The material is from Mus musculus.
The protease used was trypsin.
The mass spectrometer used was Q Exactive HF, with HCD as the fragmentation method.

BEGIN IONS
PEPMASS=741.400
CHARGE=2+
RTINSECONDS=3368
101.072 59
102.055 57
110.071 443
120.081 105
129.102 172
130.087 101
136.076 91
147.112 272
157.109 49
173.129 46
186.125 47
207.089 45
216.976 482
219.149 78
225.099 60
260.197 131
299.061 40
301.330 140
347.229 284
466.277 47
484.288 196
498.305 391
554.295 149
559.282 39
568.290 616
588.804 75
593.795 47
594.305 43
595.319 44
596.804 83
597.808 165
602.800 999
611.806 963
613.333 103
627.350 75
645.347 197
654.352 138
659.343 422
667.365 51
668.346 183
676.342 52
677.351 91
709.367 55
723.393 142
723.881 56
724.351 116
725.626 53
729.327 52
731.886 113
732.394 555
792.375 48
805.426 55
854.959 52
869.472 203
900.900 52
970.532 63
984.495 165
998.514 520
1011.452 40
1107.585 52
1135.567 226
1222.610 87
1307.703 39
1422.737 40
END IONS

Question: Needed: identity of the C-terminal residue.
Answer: Lysine [K].

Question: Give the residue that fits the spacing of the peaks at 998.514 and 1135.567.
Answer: The gap equals 137.053 and corresponds to histidine (H), which has a residue mass of 137.059.

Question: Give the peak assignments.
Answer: 147.112 -> y1, 260.197 -> y2, 347.229 -> y3, 484.288 -> y4, 613.333 -> y5, 984.495 -> y8, 498.305 -> b4, 627.350 -> b5, 869.472 -> b7, 998.514 -> b8, 1135.567 -> b9, 568.290 -> b9²⁺, 1222.610 -> b10, 611.806 -> b10²⁺, 668.346 -> b11²⁺, 129.102 -> y1-H2O, 130.087 -> y1-NH3, 466.277 -> y4-H2O, 595.319 -> y5-H2O, 597.808 -> y10-H2O²⁺, 654.352 -> y11-H2O²⁺, 559.282 -> b9-H2O²⁺, 602.800 -> b10-H2O²⁺, 659.343 -> b11-H2O²⁺, 1107.585 -> a9, 732.394 -> precursor-H2O²⁺, 207.089 -> int HS-H2O, 225.099 -> int HS, 102.055 -> imm. E, 110.071 -> imm. H

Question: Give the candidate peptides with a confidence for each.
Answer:
#1 RILDEIEEHSIK - very high, 99%

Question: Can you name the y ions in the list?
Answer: y1, y2, y3, y4, y5 and y8.

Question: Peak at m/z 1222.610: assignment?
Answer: m/z 1222.610, ion b10, the first 10 residues (RILDEIEEHS), charge 1+.

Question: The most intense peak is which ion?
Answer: m/z 602.800 is identified as b10-H2O²⁺, representing the first 10 residues (RILDEIEEHS), charge 2+ after loss of water.

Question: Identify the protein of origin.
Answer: Septin-2 (Septin2, P42208), residues 198 to 209.